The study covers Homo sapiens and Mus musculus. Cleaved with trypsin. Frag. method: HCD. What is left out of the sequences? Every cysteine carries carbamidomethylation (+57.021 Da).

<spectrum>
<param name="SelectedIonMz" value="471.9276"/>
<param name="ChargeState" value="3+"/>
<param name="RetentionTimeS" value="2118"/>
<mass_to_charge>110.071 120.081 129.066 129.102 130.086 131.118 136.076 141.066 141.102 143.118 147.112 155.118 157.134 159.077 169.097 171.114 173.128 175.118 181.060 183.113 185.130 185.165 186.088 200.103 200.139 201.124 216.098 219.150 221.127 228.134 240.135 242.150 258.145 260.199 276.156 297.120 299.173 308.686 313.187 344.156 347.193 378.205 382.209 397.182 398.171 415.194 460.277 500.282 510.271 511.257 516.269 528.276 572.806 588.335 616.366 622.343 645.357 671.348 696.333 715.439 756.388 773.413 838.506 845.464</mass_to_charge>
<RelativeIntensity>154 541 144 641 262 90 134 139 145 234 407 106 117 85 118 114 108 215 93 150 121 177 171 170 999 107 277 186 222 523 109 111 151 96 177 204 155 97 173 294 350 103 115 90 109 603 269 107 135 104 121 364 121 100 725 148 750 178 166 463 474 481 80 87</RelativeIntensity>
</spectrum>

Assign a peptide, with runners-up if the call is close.
SQQALLQGQLAEK [0.99]

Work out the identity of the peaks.
y(1)-H2O 129.102, y(1)-NH3 130.086, y(1) 147.112, b(2) 216.098, y(2)-H2O 258.145, y(2) 276.156, int(LQG) 299.173, int(QAL) 313.187, b(3) 344.156, y(3) 347.193, y(7)-H2O²⁺ 378.205, b(4)-H2O 397.182, b(4)-NH3 398.171, b(4) 415.194, y(4) 460.277, a(5) 500.282, b(5)-H2O 510.271, b(5)-NH3 511.257, b(5) 528.276, y(5) 588.335, y(6) 645.357, y(7)-NH3 756.388, y(7) 773.413

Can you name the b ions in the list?
b2, b3, b4 and b5.

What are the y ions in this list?
y1, y2, y3, y4, y5, y6 and y7.